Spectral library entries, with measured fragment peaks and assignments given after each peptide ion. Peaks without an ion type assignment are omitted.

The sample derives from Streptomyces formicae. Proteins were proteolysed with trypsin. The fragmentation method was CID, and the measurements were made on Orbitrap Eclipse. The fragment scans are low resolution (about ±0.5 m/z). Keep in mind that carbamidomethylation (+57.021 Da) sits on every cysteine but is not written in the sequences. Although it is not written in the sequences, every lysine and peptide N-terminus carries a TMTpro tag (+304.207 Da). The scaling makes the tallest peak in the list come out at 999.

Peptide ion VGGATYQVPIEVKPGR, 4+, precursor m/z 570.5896
- 329.21: 67 "y3"
- 400.62: 157 "y8+++"
- 404.41: 21 "b1"
- 427.37: 107 "b6++"
- 491.26: 165 "b7++"
- 530.83: 94 "y11+++"
- 540.84: 527 "b8++"
- 600.36: 999 "y8++"
- 649.88: 169 "y9++"
- 672.40: 41 "b5-H2O"
- 690.41: 100 "b5"
- 691.37: 26 "b5 isotope"
- 714.37: 167 "y10++"
- 795.45: 37 "y11++"
- 853.41: 26 "b6"
- 981.46: 41 "b7"
- 982.52: 19 "b7 isotope"
- 1080.57: 53 "b8"
- 1081.55: 40 "b8 isotope"
Reliability: 0.99

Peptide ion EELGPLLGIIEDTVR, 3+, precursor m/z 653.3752
- 490.26: 191 "y4"
- 508.34: 163 "y9++"
- 528.85: 716 "b7++"
- 557.33: 356 "b8++"
- 619.29: 319 "y5"
- 620.35: 112 "y5 isotope"
- 641.87: 505 "y12++"
- 670.43: 210 "b10++"
- 698.43: 999 "y13++"
- 714.43: 111 "y6-H2O"
- 732.42: 401 "y6"
- 734.93: 122 "b11++"
- 842.93: 125 "b13++"
- 845.47: 150 "y7"
- 883.48: 108 "b14-H2O++"
- 902.50: 602 "y8"
- 903.46: 177 "y8 isotope"
- 943.54: 197 "b6"
- 1113.62: 89 "b8"
Reliability: 0.99